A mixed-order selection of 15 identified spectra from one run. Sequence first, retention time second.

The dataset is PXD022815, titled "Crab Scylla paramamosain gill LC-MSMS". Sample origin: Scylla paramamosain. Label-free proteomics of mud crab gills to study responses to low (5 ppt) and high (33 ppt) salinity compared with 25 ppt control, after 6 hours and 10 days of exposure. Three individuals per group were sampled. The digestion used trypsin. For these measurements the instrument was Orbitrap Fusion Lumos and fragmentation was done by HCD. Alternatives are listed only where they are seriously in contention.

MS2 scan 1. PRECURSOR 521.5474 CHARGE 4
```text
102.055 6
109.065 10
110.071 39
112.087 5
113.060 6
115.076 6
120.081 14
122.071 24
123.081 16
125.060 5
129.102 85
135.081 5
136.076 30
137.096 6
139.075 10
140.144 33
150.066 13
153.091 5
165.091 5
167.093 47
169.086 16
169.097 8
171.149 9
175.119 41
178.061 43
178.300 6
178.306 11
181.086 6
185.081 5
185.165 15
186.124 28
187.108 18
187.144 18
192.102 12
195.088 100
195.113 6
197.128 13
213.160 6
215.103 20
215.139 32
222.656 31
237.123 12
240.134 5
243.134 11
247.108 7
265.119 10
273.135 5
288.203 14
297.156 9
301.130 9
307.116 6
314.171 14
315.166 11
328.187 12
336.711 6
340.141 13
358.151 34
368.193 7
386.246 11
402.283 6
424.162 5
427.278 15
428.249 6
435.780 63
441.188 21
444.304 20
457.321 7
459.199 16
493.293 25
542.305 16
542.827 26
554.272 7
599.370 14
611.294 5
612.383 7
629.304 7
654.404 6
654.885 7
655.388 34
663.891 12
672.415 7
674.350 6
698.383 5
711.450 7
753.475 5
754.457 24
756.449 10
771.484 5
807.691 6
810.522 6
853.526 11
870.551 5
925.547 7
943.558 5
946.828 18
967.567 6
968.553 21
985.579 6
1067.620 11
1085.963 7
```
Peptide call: GHYTIGKEIVDVVLDRIR
Confidence: 0.99
Could also be: none close
Annotation:
y1	175.119
y2	288.203
y3	444.304
y3^2+	222.656
y5	672.415
y5^2+	336.711
y6	771.484
y6^2+	386.246
y7	870.551
y7^2+	435.780
y8	985.579
y8^2+	493.293
y9^2+	542.827
y10^2+	599.370
y11^2+	663.891
y13^2+	756.449
b2	195.088
b3	358.151
b4	459.199
b6	629.304
y3-17	427.278
y4-17	542.305
y5-18	654.404
y5-17	655.388
y6-18	753.475
y6-17	754.457
y7-17	853.526
y8-18	967.567
y8-17	968.553
y9-17	1067.620
y11-18^2+	654.885
b3-18	340.141
b4-18	441.188
b5-18	554.272
b6-18	611.294
a2	167.093
int IV-28	185.165
int GK	186.124
int VD-28	187.108
int TI-28	187.144
int TI-18	197.128
int IV	213.160
int VD	215.103
int TI	215.139
int YT-28	237.123
int EI	243.134
int YT-18	247.108
int YT	265.119
int HY-28	273.135
int GKE-18	297.156
int HY	301.130
int VDV	314.171
int GKE	315.166
int IVD	328.187
int IGKE	428.249
Imm-E	102.055
Imm-H	110.071
Imm-R-17	112.087
Imm-Y	136.076
tR = 55.4 min

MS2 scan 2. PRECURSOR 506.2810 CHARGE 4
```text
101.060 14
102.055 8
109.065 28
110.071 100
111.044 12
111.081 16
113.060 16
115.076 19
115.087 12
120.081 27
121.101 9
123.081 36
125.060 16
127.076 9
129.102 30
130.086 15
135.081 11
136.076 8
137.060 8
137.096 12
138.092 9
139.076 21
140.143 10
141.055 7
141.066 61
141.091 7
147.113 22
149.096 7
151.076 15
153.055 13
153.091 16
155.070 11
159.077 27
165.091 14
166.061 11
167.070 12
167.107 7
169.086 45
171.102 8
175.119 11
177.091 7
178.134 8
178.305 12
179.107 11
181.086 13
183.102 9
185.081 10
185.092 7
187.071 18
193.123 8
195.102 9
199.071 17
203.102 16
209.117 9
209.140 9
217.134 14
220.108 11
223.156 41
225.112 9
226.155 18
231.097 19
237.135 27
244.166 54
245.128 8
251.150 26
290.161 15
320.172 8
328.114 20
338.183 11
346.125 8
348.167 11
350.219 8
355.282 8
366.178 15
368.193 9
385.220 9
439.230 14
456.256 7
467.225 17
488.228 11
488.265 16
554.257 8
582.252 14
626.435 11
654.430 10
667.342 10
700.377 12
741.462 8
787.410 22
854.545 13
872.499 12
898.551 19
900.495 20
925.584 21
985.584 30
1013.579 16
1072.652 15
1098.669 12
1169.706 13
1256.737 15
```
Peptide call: ADTEVHISPFALDRLLPK
Confidence: 0.99
Could also be: none close
Annotation:
y1	147.113
y2	244.166
y5	626.435
y6	741.462
y7	854.545
y8	925.584
y9	1072.652
y10	1169.706
y11	1256.737
b2	187.071
y1-18	129.102
y1-17	130.086
y2-18	226.155
a2	159.077
int HIS-18	320.172
int DTE-18	328.114
int HIS	338.183
int DTE	346.125
int EVH-18	348.167
int VHI	350.219
int EVH	366.178
int LDR	385.220
int ALDR	456.256
int TEVH	467.225
int PFALDR	700.377
Imm-E	102.055
Imm-H	110.071
Imm-F	120.081
tR = 56.1 min

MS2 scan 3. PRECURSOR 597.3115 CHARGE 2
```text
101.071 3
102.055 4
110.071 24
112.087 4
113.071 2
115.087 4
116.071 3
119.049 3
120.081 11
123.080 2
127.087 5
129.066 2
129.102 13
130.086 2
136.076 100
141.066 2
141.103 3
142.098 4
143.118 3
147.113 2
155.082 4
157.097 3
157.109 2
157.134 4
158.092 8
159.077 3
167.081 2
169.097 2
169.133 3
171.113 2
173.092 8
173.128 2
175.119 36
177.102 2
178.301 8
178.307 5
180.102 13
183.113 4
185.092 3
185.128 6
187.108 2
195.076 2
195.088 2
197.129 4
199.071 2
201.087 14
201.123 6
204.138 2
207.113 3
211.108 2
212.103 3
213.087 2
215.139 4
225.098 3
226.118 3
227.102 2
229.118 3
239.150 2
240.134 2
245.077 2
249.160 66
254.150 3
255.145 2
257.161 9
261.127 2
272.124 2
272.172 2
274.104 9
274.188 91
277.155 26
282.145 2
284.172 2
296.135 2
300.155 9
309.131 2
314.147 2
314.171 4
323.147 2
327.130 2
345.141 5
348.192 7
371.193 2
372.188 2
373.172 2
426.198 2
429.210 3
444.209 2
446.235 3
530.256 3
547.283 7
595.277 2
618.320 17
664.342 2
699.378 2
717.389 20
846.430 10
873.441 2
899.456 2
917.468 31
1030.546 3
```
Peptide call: YLAEVATGDVR
Confidence: 0.99
Could also be: none close
Annotation:
y1	175.119
y2	274.188
y4	446.235
y5	547.283
y6	618.320
y7	717.389
y8	846.430
y9	917.468
y10	1030.546
b2	277.155
b3	348.192
y1-18	157.109
y1-17	158.092
y2-17	257.161
y3-17	372.188
y4-17	429.210
y5-17	530.256
y7-18	699.378
y9-18	899.456
a2	249.160
int TG-18	141.066
int VA-28	143.118
int AT-18	155.082
int LA-28	157.134
int TG	159.077
int VA	171.113
int AT	173.092
int LA	185.128
int AE	201.087
int EV-28	201.123
int EV-18	211.108
int EV	229.118
int GDV	272.124
int TGD	274.104
int AEV-18	282.145
int AEV	300.155
int LAE	314.171
int ATGD	345.141
int AEVA	371.193
int TGDV	373.172
Imm-E	102.055
Imm-R-17	112.087
Imm-Y	136.076
tR = 29.5 min

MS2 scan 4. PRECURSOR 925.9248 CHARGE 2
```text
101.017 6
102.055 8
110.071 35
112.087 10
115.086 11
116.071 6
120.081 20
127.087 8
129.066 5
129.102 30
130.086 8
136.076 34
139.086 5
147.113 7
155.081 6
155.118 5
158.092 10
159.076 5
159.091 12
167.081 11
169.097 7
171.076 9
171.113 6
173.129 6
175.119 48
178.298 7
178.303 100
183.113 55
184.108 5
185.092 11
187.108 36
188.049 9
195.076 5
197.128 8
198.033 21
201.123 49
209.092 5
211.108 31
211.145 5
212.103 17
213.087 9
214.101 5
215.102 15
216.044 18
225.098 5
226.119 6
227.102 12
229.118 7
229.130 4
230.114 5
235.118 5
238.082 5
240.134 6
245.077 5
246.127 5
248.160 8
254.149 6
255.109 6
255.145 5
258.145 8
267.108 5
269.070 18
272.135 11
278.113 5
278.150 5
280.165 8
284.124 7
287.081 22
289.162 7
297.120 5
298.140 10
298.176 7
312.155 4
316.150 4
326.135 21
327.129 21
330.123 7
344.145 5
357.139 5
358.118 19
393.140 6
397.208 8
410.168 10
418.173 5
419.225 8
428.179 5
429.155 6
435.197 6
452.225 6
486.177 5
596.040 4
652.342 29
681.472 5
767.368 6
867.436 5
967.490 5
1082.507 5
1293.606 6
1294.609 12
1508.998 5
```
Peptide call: EVDVDPNDTVDSLYNR
Confidence: 0.99
Could also be: none close
Annotation:
y1	175.119
y2	289.162
y3	452.225
y5	652.342
y6	767.368
y8	967.490
y9	1082.507
y11	1293.606
b2	229.118
b3	344.145
y1-17	158.092
y2-17	272.135
y3-17	435.197
b2-18	211.108
b3-18	326.135
a1	102.055
a2	201.123
a3	316.150
int VDP	312.155
int DPN	327.129
int PNDT	428.179
Imm-R-17	112.087
Imm-Y	136.076
tR = 44.9 min

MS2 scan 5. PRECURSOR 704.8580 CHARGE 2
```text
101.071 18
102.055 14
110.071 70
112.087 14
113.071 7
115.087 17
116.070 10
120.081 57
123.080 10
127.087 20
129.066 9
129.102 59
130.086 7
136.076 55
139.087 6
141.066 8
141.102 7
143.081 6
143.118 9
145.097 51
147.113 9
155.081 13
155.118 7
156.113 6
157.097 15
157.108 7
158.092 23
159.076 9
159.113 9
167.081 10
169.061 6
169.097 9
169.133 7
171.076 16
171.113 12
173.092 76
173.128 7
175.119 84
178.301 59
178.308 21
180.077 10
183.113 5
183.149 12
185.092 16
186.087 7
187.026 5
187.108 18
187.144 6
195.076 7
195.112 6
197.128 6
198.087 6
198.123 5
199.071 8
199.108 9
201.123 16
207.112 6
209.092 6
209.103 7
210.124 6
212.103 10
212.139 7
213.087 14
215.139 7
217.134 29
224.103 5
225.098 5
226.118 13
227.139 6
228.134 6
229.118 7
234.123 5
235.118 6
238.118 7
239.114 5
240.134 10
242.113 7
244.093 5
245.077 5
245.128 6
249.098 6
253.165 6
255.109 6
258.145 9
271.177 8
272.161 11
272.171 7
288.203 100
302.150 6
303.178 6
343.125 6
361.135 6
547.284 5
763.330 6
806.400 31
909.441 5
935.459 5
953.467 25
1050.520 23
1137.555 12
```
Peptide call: TAVSPFGTTGSDLR
Confidence: 0.99
Could also be: none close
Annotation:
y1	175.119
y2	288.203
y5	547.284
y8	806.400
y9	953.467
y10	1050.520
y11	1137.555
b2	173.092
b3	272.161
y1-18	157.108
y1-17	158.092
y2-17	271.177
y9-18	935.459
b2-18	155.081
a2	145.097
int AVS-18	240.134
int AVS	258.145
int PFG	302.150
int TGSD	361.135
Imm-R-17	112.087
Imm-F	120.081
tR = 36.3 min

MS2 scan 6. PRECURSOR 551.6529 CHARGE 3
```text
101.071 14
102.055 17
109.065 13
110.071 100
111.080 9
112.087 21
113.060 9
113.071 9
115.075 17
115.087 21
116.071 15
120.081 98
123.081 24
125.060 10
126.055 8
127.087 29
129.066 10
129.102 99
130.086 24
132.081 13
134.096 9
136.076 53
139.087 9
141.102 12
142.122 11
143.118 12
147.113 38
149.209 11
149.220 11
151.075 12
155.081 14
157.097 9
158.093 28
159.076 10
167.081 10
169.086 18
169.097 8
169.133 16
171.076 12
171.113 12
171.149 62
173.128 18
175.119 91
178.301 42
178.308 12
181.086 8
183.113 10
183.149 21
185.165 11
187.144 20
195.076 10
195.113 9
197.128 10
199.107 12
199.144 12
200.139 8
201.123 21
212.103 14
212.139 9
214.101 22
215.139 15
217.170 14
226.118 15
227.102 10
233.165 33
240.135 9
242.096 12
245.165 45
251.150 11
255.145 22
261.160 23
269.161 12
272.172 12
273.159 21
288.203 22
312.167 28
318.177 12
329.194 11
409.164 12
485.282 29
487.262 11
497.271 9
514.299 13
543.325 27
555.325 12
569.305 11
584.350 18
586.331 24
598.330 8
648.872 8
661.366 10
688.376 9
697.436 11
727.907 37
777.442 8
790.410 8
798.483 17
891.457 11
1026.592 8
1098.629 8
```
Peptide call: VVGTGGRDLTLVGVGPR
Confidence: 0.99
Could also be: none close
Annotation:
y1	175.119
y2	272.172
y3	329.194
y5	485.282
y6	584.350
y7	697.436
y8	798.483
y10	1026.592
y13^2+	648.872
y15^2+	727.907
y16^2+	777.442
b2	199.144
y1-17	158.093
y2-17	255.145
y3-17	312.167
a2	171.149
Imm-R-17	112.087
tR = 36.6 min

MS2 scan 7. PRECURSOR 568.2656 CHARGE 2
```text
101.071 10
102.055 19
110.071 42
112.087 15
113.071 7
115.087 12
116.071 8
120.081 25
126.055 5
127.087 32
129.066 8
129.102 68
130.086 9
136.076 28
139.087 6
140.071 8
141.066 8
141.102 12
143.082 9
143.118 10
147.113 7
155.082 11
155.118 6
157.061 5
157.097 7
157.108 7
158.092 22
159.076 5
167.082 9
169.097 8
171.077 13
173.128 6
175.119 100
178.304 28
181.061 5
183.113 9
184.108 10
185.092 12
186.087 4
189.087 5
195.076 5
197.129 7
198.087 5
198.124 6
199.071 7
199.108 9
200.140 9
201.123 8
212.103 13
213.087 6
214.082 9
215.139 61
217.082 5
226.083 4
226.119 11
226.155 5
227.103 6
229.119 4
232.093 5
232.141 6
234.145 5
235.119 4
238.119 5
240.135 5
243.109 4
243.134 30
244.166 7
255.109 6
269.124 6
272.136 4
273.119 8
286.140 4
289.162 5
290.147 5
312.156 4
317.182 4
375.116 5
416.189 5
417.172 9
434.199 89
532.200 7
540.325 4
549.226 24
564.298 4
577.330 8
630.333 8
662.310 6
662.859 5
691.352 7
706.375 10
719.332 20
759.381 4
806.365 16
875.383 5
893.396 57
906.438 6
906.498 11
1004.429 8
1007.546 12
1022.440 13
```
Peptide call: IESSGLDGSDR
Confidence: 0.99
Could also be: none close
Annotation:
y1	175.119
y2	290.147
y4	434.199
y5	549.226
y6	662.310
y7	719.332
y8	806.365
y9	893.396
y10	1022.440
b2	243.134
y1-18	157.108
y1-17	158.092
y2-18	272.136
y2-17	273.119
y4-18	416.189
y4-17	417.172
y5-17	532.200
y9-18	875.383
y10-18	1004.429
b3-18	312.156
a2	215.139
int SSG-18	214.082
int SSG	232.093
int GLD	286.140
int DGSD	375.116
Imm-E	102.055
Imm-R-17	112.087
tR = 16.1 min

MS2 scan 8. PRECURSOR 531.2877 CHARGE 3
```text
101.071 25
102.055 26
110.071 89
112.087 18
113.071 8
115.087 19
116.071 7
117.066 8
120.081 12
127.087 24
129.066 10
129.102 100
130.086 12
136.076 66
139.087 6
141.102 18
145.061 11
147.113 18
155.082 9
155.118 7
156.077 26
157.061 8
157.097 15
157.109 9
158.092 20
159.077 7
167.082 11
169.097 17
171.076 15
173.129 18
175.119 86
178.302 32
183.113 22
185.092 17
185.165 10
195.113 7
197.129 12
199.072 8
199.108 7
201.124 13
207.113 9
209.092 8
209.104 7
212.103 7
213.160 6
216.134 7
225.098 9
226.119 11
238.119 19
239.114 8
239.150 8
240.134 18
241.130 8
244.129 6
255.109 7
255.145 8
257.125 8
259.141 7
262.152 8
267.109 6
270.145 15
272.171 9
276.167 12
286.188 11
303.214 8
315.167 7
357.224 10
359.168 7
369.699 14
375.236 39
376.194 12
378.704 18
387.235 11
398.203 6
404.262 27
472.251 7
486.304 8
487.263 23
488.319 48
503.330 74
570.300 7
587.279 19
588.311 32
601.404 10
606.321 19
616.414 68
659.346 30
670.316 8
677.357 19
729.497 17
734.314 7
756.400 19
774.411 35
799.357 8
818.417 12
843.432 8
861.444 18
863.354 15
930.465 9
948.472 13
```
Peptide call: GSQKADM(+15.99)ELIVTRK
Confidence: 0.99
Could also be: none close
Annotation:
y1	147.113
y2	303.214
y3	404.262
y4	503.330
y5	616.414
y6	729.497
b2	145.061
b5	472.251
b6	587.279
b7	734.314
b8	863.354
y1-18	129.102
y1-17	130.086
y2-17	286.188
y3-17	387.235
y4-17	486.304
b3-18	255.109
b7-64	670.316
b8-64	799.357
a2	117.066
Imm-Q	101.071
Imm-E	102.055
Imm-R-17	112.087
tR = 15.2 min

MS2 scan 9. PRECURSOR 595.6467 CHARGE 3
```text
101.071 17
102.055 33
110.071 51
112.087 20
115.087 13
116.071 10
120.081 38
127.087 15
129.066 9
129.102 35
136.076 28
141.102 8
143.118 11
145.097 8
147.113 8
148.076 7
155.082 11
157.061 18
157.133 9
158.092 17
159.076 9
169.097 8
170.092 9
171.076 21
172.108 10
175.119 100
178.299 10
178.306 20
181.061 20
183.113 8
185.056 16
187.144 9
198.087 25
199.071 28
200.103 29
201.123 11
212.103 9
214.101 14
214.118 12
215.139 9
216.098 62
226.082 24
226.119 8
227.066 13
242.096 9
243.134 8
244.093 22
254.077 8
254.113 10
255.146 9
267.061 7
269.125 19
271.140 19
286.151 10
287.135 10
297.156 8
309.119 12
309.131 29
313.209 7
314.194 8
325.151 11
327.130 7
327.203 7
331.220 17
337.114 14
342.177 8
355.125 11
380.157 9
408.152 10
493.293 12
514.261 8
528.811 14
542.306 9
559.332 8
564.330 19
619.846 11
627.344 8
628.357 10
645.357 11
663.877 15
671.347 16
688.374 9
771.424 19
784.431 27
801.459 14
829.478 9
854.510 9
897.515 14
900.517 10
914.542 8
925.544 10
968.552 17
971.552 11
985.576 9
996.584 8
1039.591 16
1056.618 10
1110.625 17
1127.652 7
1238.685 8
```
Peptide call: NEGGTAQAAAIIEVERR
Confidence: 0.99
Could also be: none close
Annotation:
y1	175.119
y2	331.220
y4	559.332
y5	688.374
y6	801.459
y7	914.542
y8	985.576
y8^2+	493.293
y9	1056.618
y9^2+	528.811
y10	1127.652
y10^2+	564.330
y11^2+	628.357
y12^2+	663.877
y15^2+	771.424
b2	244.093
y1-17	158.092
y2-18	313.209
y2-17	314.194
y4-17	542.306
y5-17	671.347
y6-17	784.431
y7-17	897.515
y8-17	968.552
y9-17	1039.591
y10-17	1110.625
y11-17	1238.685
y11-17^2+	619.846
b2-18	226.082
b2-17	227.066
a2	216.098
int AAA	214.118
int AQA	271.140
int GGTA	287.135
int AAAI	327.203
int AQAA	342.177
int EVER	514.261
Imm-Q	101.071
Imm-E	102.055
Imm-R-17	112.087
tR = 32.2 min

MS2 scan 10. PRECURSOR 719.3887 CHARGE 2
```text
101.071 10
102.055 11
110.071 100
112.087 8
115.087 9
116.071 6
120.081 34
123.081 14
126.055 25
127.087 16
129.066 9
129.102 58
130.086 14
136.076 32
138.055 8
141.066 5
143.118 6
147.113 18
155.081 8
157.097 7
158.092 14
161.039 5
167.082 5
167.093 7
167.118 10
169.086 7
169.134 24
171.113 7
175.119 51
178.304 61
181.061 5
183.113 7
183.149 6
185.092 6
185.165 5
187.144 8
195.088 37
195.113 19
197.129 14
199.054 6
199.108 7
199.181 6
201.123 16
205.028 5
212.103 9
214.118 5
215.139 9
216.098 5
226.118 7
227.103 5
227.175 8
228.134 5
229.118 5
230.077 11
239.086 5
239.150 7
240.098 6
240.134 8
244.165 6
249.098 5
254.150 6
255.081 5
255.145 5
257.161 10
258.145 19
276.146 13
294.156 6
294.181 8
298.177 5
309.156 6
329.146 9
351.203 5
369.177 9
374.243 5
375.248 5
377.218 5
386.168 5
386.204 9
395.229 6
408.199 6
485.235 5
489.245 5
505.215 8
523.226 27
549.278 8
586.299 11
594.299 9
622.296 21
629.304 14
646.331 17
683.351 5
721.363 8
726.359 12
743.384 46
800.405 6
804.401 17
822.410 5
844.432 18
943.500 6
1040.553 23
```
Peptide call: HGVNDVVTLVEQK
Confidence: 0.99
Could also be: none close
Annotation:
y1	147.113
b2	195.088
b3	294.156
b4	408.199
b5	523.226
b6	622.296
b7	721.363
b8	822.410
b12^2+	646.331
y1-18	129.102
y1-17	130.086
y2-18	257.161
y2-17	258.145
y3-18	386.204
b3-18	276.146
b5-18	505.215
b8-18	804.401
a2	167.093
a6	594.299
int VND	329.146
int GVND	386.168
Imm-Q	101.071
Imm-E	102.055
Imm-H	110.071
tR = 39.5 min

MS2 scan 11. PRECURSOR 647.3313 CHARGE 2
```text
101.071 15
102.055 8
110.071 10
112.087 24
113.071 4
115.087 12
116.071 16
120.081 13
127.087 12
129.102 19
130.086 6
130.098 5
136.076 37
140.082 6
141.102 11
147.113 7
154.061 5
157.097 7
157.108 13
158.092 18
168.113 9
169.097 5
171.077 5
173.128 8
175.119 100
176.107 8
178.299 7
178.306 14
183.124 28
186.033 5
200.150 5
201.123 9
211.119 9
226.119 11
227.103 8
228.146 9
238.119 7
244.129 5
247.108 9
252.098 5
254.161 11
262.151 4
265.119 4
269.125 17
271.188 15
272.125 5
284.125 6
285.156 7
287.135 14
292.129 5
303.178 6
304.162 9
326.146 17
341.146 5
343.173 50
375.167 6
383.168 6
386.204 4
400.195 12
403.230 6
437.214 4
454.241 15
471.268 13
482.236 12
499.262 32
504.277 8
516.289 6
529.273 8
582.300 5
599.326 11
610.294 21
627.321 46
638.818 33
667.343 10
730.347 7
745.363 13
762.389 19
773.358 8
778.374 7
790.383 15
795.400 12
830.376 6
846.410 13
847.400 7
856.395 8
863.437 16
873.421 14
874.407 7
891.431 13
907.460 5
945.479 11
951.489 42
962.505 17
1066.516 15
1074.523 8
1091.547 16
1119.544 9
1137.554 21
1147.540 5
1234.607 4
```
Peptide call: RADGVQYTVER
Confidence: 0.99
Could also be: none close
Annotation:
y1	175.119
y2	304.162
y3	403.230
y4	504.277
y5	667.343
y6	795.400
y8	951.489
y9	1066.516
y10	1137.554
b2	228.146
b3	343.173
b4	400.195
b5	499.262
b6	627.321
b7	790.383
b8	891.431
b10	1119.544
y1-18	157.108
y1-17	158.092
y2-17	287.135
y3-17	386.204
y6-17	778.374
b2-17	211.119
b3-17	326.146
b4-17	383.168
b5-17	482.236
b6-17	610.294
b7-17	773.358
b8-18	873.421
b8-17	874.407
b8-18^2+	437.214
a2	200.150
a5	471.268
a6	599.326
a7	762.389
a8	863.437
a10	1091.547
parent-17^2+	638.818
int GV-28	129.102
int GV	157.097
int TV-28	173.128
int TV	201.123
int YT-18	247.108
int YT	265.119
int DGV	272.125
int GVQ	285.156
int QY	292.129
Imm-Q	101.071
Imm-E	102.055
Imm-R-17	112.087
Imm-Y	136.076
tR = 16.3 min

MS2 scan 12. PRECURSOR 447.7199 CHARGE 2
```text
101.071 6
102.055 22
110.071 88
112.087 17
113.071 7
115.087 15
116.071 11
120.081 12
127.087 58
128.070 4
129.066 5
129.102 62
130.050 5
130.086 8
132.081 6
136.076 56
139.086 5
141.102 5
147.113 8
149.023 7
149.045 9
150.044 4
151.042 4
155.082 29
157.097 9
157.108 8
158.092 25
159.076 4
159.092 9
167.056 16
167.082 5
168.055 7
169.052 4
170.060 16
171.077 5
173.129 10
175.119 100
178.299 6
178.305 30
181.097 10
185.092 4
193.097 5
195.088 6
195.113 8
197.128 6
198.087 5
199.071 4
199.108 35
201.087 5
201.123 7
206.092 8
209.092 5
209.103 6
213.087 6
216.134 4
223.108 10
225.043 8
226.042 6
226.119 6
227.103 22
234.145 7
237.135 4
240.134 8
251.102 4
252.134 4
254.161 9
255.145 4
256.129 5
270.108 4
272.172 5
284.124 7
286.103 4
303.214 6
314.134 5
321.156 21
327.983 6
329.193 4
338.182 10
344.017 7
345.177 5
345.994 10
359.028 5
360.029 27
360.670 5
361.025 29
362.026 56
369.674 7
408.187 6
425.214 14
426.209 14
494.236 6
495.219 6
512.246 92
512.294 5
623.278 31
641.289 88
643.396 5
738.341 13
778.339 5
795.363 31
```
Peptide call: VGPESSYR
Confidence: 0.99
Could also be: none close
Annotation:
y1	175.119
y2	338.182
y3	425.214
y4	512.246
y5	641.289
y6	738.341
y6^2+	369.674
y7	795.363
b2	157.097
y1-18	157.108
y1-17	158.092
y2-17	321.156
y3-17	408.187
y4-18	494.236
y4-17	495.219
y5-18	623.278
y6-18^2+	360.670
y7-17	778.339
b2-18	139.086
a2	129.102
int GP-28	127.087
int GP	155.082
int PE-28	199.108
int PE-18	209.092
int SY-28	223.108
int PE	227.103
int SY	251.102
int GPE	284.124
int PES	314.134
Imm-E	102.055
Imm-R-17	112.087
Imm-Y	136.076
tR = 14.9 min

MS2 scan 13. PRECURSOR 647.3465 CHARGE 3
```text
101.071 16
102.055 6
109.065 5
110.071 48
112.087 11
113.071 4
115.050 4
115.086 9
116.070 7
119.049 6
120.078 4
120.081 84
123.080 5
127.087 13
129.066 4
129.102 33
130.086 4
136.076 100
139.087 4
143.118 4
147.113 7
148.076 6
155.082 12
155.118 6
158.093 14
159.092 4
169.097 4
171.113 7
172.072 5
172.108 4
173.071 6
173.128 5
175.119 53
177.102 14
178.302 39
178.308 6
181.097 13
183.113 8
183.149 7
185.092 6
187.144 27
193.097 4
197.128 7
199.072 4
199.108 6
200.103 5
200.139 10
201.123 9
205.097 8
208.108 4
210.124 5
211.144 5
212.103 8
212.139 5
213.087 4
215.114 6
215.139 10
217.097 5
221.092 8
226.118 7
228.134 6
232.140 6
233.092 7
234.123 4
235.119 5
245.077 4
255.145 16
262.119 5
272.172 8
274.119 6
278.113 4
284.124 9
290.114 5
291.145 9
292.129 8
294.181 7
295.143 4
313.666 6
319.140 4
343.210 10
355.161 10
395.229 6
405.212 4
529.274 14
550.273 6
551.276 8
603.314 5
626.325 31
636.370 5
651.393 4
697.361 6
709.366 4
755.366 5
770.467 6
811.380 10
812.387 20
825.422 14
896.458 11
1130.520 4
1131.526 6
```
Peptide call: TIQPTIYQVAGAAPGEAPR
Confidence: 0.99
Could also be: none close
Annotation:
y1	175.119
y2	272.172
y3	343.210
y3^2+	172.108
y5	529.274
y6	626.325
y6^2+	313.666
y7	697.361
y9	825.422
y10	896.458
b2	215.139
y1-17	158.093
y2-17	255.145
b2-18	197.128
b6-18	636.370
a2	187.144
int AGA	200.103
int APG	226.118
int VAG	228.134
int PGE	284.124
int APGE	355.161
int IYQ	405.212
int PTIYQ	603.314
Imm-Q	101.071
Imm-E	102.055
Imm-R-17	112.087
Imm-Y	136.076
tR = 45.2 min

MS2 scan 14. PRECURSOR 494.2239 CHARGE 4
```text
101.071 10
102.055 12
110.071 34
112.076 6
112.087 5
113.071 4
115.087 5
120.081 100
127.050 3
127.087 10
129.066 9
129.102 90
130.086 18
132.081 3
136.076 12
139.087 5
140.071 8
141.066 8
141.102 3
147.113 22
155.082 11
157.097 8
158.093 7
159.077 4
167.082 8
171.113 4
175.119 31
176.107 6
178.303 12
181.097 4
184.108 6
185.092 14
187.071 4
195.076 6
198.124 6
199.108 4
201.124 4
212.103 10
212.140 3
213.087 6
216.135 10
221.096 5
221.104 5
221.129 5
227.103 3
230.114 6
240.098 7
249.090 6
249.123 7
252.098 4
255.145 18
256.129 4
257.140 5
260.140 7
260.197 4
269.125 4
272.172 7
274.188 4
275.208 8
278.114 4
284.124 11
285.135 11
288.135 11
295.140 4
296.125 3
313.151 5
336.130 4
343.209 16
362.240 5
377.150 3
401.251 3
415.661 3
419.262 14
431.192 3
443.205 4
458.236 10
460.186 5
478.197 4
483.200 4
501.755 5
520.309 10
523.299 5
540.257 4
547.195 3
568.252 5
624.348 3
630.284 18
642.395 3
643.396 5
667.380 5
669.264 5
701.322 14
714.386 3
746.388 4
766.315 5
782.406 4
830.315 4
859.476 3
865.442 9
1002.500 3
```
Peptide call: M(+15.99)TQTPGEFHM(+15.99)DFTGSKK
Confidence: 0.98
Could also be: none close
Annotation:
y1	147.113
y2	275.208
y3	362.240
y4	419.262
y5	520.309
y6	667.380
y7	782.406
b2	249.090
b3	377.150
b4	478.197
y1-18	129.102
y1-17	130.086
y4-18	401.251
y8-64	865.442
y9-64	1002.500
b2-64	185.092
b3-64	313.151
b4-18	460.186
a2	221.096
int TPG	256.129
int PGE	284.124
int PGEF	431.192
int FHM(+15.99)D	547.195
int PGEFH	568.252
Imm-Q	101.071
Imm-E	102.055
Imm-H	110.071
Imm-F	120.081
tR = 18.7 min

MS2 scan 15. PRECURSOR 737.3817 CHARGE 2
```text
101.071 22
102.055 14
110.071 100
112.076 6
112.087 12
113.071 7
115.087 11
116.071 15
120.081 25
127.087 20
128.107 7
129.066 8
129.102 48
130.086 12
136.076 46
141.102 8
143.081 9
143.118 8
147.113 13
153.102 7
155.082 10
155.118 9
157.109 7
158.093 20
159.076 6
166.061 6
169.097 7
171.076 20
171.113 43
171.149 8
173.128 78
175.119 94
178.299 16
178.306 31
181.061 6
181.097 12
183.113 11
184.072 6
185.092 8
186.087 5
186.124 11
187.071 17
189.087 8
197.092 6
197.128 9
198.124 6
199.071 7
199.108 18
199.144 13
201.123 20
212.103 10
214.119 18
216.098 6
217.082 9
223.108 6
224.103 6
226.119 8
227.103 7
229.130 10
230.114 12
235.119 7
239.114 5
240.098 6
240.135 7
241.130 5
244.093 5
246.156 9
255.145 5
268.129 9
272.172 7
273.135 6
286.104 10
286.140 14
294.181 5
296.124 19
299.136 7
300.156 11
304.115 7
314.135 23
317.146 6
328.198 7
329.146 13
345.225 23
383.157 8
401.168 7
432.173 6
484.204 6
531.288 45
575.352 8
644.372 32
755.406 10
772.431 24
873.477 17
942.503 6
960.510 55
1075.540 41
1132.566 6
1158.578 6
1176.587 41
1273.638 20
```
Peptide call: TVPTDSTQIGEVAR
Confidence: 0.99
Could also be: none close
Annotation:
y1	175.119
y2	246.156
y3	345.225
y5	531.288
y6	644.372
y7	772.431
y8	873.477
y9	960.510
y10	1075.540
y11	1176.587
y12	1273.638
b2	201.123
y1-18	157.109
y1-17	158.093
y2-17	229.130
y3-17	328.198
y7-17	755.406
y9-18	942.503
y11-18	1158.578
b2-18	183.113
a2	173.128
int GEV-18	268.129
int TDS-18	286.104
int GEV	286.140
int PTD-18	296.124
int STQ-18	299.136
int IGE	300.156
int TDS	304.115
int PTD	314.135
int STQ	317.146
int PTDS	401.168
int DSTQ	432.173
Imm-Q	101.071
Imm-E	102.055
Imm-R-17	112.087
tR = 28.6 min